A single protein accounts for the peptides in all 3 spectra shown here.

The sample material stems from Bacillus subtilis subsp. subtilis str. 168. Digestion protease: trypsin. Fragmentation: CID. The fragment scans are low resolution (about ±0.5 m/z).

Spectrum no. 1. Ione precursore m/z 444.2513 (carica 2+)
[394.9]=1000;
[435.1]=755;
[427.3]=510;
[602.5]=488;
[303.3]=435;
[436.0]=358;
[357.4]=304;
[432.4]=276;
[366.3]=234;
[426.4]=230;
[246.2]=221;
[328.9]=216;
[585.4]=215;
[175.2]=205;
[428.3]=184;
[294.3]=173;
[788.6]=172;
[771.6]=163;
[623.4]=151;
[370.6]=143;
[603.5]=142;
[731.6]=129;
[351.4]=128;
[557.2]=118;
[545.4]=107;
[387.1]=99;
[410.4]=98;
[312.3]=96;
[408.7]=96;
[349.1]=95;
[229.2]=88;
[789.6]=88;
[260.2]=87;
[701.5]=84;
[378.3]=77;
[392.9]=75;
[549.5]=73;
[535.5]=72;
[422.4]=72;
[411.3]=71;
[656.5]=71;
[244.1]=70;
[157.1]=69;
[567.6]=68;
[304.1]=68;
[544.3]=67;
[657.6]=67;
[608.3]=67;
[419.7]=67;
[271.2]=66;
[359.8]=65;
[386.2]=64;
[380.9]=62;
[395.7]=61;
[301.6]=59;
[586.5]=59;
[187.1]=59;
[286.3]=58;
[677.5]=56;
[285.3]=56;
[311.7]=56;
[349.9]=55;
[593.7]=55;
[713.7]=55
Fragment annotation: y1 at 175.2; y2 at 303.3; y3 at 432.4; y4 at 545.4; y5 at 602.5; y6 at 731.6; y6 2+ at 366.3; y7 at 788.6; y7 2+ at 394.9; b6 at 585.4; y2-H2O at 285.3; b7 2+ or y6-H2O 2+ at 357.4; p-H2O 2+ at 435.1; b6 13C at 586.5; y5 13C at 603.5; y7 13C at 789.6
Proposed peptides:
1. VGEGIEKR (99%)

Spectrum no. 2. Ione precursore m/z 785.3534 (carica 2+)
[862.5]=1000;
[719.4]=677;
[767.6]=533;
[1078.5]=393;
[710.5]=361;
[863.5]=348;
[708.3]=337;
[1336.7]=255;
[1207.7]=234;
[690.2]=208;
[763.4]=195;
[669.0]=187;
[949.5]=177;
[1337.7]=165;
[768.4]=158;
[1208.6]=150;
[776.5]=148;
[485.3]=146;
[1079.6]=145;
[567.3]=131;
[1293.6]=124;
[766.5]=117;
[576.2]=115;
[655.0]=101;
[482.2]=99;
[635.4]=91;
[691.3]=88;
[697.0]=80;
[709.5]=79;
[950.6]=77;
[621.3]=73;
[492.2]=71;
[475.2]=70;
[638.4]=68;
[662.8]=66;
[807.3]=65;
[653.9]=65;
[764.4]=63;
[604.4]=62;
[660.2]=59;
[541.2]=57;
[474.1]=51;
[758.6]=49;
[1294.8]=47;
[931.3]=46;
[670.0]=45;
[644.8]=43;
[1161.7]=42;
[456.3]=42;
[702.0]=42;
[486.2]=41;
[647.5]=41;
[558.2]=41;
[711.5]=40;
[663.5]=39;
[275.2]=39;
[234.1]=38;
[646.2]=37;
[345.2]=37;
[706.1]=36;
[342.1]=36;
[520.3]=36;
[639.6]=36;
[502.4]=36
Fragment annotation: y2 at 234.1; y4 at 492.2; y5 at 621.3; y6 at 708.3; y7 at 807.3; y11 at 1293.6; y11 2+ at 647.5; b4 at 520.3; b5 at 635.4; b6 at 763.4; b7 at 862.5; b8 at 949.5; b9 at 1078.5; b10 at 1207.7; b11 at 1336.7; b11 2+ at 669.0; b12 2+ at 719.4; y3-H2O at 345.2; y4-NH3 at 475.2; y6-H2O at 690.2; b4-H2O at 502.4; b12-H2O 2+ at 710.5; p-H2O 2+ at 776.5; b6 13C at 764.4; b7 13C at 863.5; b8 13C at 950.6; b9 13C at 1079.6; b10 13C at 1208.6; y11 13C at 1294.8; b11 13C at 1337.7
Proposed peptides:
1. YISRDQVSEEETN (99%)

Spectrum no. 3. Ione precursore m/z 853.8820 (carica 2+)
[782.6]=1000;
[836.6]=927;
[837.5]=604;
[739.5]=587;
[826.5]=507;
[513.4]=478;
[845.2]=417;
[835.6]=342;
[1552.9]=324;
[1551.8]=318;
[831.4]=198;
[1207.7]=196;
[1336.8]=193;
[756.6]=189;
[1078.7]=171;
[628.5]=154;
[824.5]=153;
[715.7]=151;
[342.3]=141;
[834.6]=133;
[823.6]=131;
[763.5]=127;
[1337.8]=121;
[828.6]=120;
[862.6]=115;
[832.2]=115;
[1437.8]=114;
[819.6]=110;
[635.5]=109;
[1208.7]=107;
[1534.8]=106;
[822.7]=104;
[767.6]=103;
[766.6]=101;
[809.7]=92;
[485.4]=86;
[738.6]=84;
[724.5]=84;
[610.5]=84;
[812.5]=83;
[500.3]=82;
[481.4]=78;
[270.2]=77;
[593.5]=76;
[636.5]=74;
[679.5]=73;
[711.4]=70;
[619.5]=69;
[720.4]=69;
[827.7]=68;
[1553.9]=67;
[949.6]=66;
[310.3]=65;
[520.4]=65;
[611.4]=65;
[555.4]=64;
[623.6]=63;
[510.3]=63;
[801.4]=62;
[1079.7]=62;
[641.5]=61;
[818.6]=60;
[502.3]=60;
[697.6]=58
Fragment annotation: y2 at 270.2; y4 at 500.3; b4 at 520.4; b5 at 635.5; b6 at 763.5; b7 at 862.6; b8 at 949.6; b9 at 1078.7; b10 at 1207.7; b11 at 1336.8; b12 at 1437.8; b13 at 1551.8; b4-H2O at 502.3; b13-NH3 at 1534.8; a7 at 834.6; p-H2O 2+ at 845.2; b9 13C at 1079.7; b10 13C at 1208.7; b11 13C at 1337.8; b13 13C at 1552.9
Proposed peptides:
1. YISRDQVSEEETNH (99%)

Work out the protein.
Elongation factor Ts (tsf, P80700).

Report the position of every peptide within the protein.
YISRDQVSEEETN (191-203), YISRDQVSEEETNH (191-204), VGEGIEKR (272-279).

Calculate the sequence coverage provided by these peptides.
Sequence coverage is 8% (22 of 293 residues).